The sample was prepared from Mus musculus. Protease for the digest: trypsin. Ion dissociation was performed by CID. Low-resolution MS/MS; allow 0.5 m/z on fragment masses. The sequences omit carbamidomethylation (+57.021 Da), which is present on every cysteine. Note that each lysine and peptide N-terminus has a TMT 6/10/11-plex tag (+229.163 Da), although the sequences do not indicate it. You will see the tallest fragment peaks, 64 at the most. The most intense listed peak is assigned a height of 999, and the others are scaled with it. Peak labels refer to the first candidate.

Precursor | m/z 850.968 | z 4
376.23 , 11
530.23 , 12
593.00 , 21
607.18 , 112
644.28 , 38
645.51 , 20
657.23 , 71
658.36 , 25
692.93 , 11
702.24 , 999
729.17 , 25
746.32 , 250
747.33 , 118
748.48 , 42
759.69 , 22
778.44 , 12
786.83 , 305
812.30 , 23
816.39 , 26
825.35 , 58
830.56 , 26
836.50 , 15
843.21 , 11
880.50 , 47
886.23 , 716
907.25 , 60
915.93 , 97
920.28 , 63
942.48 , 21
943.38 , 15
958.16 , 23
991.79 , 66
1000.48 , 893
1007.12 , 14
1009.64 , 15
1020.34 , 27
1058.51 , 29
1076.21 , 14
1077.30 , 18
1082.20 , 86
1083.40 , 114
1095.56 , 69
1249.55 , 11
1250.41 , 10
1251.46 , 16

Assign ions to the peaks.
607.18 (b6++) | 644.28 (b3) | 702.24 (y8++) | 746.32 (y4) | 747.33 (y4 isotope) | 759.69 (y9++) | 786.83 (b9++) | 886.23 (b11++) | 915.93 (y12++) | 942.48 (b12++) | 958.16 (y19+++) | 1000.48 (b13++) | 1083.40 (b15-H2O++)

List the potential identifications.
NWNPNKPFDQALDPSKDPCLK [almost certain]

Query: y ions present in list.
y4, y8, y9, y12 and y19.

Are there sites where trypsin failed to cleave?
Yes, 1: after K16.